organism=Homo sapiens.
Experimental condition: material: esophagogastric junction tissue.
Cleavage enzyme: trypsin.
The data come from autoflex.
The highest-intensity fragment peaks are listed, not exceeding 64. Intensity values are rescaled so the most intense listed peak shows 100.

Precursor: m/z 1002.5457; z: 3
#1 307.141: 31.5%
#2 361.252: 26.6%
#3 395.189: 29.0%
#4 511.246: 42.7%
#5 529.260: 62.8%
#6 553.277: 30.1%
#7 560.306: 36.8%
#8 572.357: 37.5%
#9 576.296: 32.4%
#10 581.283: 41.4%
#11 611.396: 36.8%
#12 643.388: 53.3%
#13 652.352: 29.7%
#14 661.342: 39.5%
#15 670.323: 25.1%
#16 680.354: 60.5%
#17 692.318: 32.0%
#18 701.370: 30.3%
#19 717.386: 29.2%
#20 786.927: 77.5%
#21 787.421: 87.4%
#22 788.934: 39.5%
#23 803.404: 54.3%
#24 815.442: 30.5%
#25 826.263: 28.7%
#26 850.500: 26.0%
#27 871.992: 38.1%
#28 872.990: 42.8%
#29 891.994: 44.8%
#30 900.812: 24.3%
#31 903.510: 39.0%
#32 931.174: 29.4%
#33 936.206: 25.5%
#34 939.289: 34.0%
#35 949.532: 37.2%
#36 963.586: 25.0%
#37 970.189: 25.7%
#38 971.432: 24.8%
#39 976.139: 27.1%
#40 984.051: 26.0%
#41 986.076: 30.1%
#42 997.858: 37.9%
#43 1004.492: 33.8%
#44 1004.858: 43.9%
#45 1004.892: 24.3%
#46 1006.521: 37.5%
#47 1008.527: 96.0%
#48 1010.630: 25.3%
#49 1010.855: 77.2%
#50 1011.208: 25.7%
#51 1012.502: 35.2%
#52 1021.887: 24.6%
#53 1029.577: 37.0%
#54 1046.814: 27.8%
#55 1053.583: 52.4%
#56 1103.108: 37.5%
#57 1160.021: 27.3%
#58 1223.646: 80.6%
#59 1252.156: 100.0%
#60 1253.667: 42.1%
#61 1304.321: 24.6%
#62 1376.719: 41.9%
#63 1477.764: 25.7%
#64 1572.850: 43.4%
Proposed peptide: VTWLAETTHALPIPVIC(+57.02)VTYEHLITK
Certainty: strong
Also possible: none close
Modifications: carbamidomethylation on C17
Molecular formula: C140H221N33O38S
Error: +1.9 ppm
Bond coverage: 10 of 25
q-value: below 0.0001
Protein match: Bifunctional glutamate/proline--tRNA ligase (EPRS1, P07814)
Protein's organism: Homo sapiens
Precursor neutral mass: 3004.615 Da
Order not fixed by the main ion series: V1-L4, A5-T7, T8-H9, A10-L11, P12-I13, P14-V15, C17-T19, Y20-E21, H22-L23, I24-K26
Peak identities:
y3 361.252
y5 611.396
y7 903.510
y11 1376.719
y13 1572.850
y13(2+) 786.927
y15(2+) 891.994
y17(2+) 984.051
y19(2+) 1103.108
y22(2+) 1253.667
b11 1223.646
b13(2+) 717.386
b15(2+) 815.442
b16(2+) 871.992
y11-17(2+) 680.354